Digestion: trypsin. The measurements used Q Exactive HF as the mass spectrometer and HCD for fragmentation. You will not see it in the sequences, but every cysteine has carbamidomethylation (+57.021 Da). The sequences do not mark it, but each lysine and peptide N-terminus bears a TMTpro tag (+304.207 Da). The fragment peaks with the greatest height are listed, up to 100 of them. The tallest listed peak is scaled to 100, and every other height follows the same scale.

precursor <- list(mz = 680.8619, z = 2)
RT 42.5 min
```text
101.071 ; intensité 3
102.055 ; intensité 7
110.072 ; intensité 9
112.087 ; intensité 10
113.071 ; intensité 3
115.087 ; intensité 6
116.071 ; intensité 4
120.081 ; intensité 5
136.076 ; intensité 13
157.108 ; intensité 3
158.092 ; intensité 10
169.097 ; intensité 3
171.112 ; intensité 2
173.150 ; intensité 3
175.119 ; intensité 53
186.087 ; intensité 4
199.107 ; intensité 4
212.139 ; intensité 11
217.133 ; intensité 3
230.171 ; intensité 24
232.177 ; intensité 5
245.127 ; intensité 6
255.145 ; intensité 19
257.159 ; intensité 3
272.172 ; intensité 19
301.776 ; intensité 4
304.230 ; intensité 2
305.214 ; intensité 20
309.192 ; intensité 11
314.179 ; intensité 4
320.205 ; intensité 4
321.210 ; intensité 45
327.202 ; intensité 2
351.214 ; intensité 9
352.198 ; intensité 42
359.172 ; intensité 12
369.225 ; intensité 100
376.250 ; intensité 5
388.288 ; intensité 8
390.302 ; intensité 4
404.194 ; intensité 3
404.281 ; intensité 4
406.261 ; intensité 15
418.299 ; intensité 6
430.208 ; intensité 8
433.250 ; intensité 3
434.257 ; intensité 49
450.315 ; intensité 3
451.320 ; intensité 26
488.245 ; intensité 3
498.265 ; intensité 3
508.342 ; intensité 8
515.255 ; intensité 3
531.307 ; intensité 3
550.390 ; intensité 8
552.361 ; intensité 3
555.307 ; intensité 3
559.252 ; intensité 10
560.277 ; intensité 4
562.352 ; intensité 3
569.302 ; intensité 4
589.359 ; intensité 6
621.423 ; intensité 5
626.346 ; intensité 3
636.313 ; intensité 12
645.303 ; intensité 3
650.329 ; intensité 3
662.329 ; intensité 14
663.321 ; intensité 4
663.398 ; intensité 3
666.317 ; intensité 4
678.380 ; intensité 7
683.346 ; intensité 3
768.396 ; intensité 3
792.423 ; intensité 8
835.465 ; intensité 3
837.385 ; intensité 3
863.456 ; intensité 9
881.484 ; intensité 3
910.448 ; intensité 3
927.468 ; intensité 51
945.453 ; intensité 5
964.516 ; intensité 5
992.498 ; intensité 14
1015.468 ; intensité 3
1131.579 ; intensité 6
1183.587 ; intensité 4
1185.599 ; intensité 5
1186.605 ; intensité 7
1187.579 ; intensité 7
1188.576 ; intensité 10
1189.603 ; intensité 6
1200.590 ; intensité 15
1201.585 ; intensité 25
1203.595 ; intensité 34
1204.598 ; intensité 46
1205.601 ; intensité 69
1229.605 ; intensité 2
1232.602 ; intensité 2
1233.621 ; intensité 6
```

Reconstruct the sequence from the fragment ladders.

The precursor has m/z 680.8619 and charge 2+, which gives a neutral mass of 1359.709 Da.

y ions: C-terminus first, starting mass water plus a proton (19.018):
y1 175.119: +156.101 = R
y2 272.172: +97.053 = P
y3 369.225: +97.053 = P
y4 498.265: +129.040 = E
y5 569.302: +71.037 = A
y6 683.346: +114.044 = N
y8 927.468: +244.122 = maybe F + P, or L/I + M; order not shown
Mass difference, last y ion to MH+: 433.25 = E with the terminal +304.21

b ladder from the N-terminus, baseline proton = 1.007:
b1 434.257: +433.250 = E with the terminal +304.21
b2 531.307: +97.050 = P
b3 678.380: +147.073 = F
b4 792.423: +114.043 = N
b5 863.456: +71.033 = A
b6 992.498: +129.042 = E
b8 1186.605: +194.107 = a gap consistent with P + P
From the final b ion to the full peptide (MH+, water subtracted): 156.10 = R

Peptide match EPFNAEPPR; calc. mass 1359.711 Da.

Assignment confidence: firm, 99%
Ions assigned: 175.119 = y_1 +R, 272.172 = y_2 +P, 369.225 = y_3 +P, 498.265 = y_4 +E, 569.302 = y_5 +A, 683.346 = y_6 +N, 927.468 = y_8 +PF, 434.257 = b_1 +E, 531.307 = b_2 +P, 678.380 = b_3 +F, 792.423 = b_4 +N, 863.456 = b_5 +A, 992.498 = b_6 +E, 1186.605 = b_8 +PP, 157.108 = y_1-18, 158.092 = y_1-17, 255.145 = y_2-17, 351.214 = y_3-18, 352.198 = y_3-17, 666.317 = y_6-17, 910.448 = y_8-17, 406.261 = a_1, 835.465 = a_5, 359.172 = int(PFN), 430.208 = int(PFNA), 559.252 = int(PFNAE), 102.055 = immonium E, 112.087 = immonium R-17, 120.081 = immonium F, 305.214 = tag ion